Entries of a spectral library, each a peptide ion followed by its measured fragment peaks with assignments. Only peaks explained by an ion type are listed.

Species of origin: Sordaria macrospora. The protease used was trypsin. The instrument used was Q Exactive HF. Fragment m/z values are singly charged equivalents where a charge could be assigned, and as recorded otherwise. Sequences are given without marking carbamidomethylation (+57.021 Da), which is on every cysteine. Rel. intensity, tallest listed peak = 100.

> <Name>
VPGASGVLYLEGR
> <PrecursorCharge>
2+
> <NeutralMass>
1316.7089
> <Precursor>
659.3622
#peak_mz	int [%]	Annotation
102.056	31	imm. E
136.076	100	imm. Y
169.134	57	a(2)
175.120	54	y(1)
197.129	39	b(2)
216.098	14	GAS internal
226.120	80	PGA internal
232.142	48	y(2)
270.181	43	GVL internal
637.329	45	y(5)
750.414	58	y(6)
906.504	39	y(8)
993.535	60	y(9)
1121.586	55	y(11)
//
Confidence in the match: secure, 99%